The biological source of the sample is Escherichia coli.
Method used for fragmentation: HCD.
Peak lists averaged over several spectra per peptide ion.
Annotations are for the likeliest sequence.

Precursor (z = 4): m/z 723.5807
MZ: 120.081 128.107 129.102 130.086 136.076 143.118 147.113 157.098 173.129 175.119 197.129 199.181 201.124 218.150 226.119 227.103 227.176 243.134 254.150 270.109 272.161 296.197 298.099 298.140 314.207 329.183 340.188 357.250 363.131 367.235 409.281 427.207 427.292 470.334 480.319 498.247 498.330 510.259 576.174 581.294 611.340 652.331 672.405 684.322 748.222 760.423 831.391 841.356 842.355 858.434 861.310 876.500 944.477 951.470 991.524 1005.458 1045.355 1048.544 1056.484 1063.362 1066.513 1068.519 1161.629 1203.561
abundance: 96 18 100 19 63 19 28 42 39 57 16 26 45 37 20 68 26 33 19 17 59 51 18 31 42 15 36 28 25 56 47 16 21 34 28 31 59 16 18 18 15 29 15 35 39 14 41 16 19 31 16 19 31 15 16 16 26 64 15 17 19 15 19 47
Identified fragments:
- y1+, 147.113
- y2+, 218.150
- y4+, 510.259
- y5+, 581.294
- y6+, 652.331
- y9+, 951.470
- y10+, 1066.513
- y11+, 1203.561
- y16++, 858.434
- b2+, 298.099
- b4+, 576.174
- b6+, 748.222
- b7+, 861.310
- b9+, 1063.362
- y1-H2O+, 129.102
- y1-NH3+, 130.086
- y2-NH3+, 201.124
- y3-H2O+, 329.183
- b9-H2O+, 1045.355
- internal GLT-H2O, 254.150
- internal GLT, 272.161
- imm. Y, 136.076
Sequences that fit:
1. HC(cam)MM(ox)N(deam)GLDSIGLTLQHDDAIAAYEAK (50%)
2. HC(cam)M(ox)MN(deam)GLDSIGLTLQHDDAIAAYEAK (50%)
The fragments leave the site open.
Taxon: Escherichia coli